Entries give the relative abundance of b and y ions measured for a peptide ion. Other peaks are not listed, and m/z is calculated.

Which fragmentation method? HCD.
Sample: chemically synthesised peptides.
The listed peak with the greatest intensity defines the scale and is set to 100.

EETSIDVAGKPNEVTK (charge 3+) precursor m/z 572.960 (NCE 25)
<peaks>
147.113   2 [y1]
248.160   3 [y2]
259.092   8 [b2]
344.187   1 [y6(2+)]
347.229   1 [y3]
360.140   1 [b3]
408.235   1 [y7(2+)]
436.745   8 [y8(2+)]
472.264   30 [y9(2+)]
521.798   19 [y10(2+)]
564.283   3 [b11(2+)]
579.312   100 [y11(2+)]
590.314   1 [y5]
635.854   48 [y12(2+)]
679.370   54 [y13(2+)]
687.367   12 [y6]
729.894   58 [y14(2+)]
735.360   1 [b14(2+)]
794.415   2 [y15(2+)]
872.484   3 [y8]
943.521   3 [y9]
1157.616   1 [y11]
</peaks>

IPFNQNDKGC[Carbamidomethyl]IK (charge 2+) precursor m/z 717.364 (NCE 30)
<peaks>
147.113   8 [y1]
211.144   7 [b2]
260.197   2 [y2]
420.228   1 [y3]
477.249   5 [y4]
538.761   7 [y9(2+)]
587.769   5 [b10(2+)]
605.344   7 [y5]
612.296   8 [y10(2+)]
660.822   100 [y11(2+)]
829.384   6 [b7]
834.414   8 [y7]
957.479   2 [b8]
962.472   2 [y8]
1076.515   13 [y9]
1174.531   6 [b10]
1223.584   12 [y10]
1320.636   2 [y11]
</peaks>

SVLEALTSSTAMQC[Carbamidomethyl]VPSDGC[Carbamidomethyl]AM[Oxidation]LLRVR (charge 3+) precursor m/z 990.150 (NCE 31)
<peaks>
175.119   51 [y1]
187.108   64 [b2]
300.192   38 [b3]
429.234   31 [b4]
500.271   34 [b5]
613.356   9 [b6]
647.324   8 [y11(2+)]
695.850   46 [y12(2+)]
714.403   12 [b7]
825.400   14 [y14(2+)]
954.949   13 [y16(2+)]
1040.992   46 [y18(2+)]
1084.508   39 [y19(2+)]
1091.581   50 [y9]
1128.024   67 [y20(2+)]
1178.547   100 [y21(2+)]
1235.089   56 [y22(2+)]
1270.608   68 [y23(2+)]
1335.129   14 [y24(2+)]
1390.693   13 [y12]
</peaks>

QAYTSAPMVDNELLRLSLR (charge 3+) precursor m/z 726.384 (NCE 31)
<peaks>
175.119   7 [y1]
200.103   11 [b2]
288.203   1 [y2]
363.166   8 [b3]
375.235   1 [y3]
435.798   1 [y7(2+)]
464.214   1 [b4]
488.319   1 [y4]
551.246   1 [b5]
557.341   22 [y9(2+)]
614.854   4 [y10(2+)]
622.283   1 [b6]
664.388   5 [y11(2+)]
729.909   6 [y12(2+)]
778.435   100 [y13(2+)]
813.953   25 [y14(2+)]
857.469   44 [y15(2+)]
870.588   1 [y7]
907.993   36 [y16(2+)]
989.525   42 [y17(2+)]
1025.043   6 [y18(2+)]
1113.674   1 [y9]
</peaks>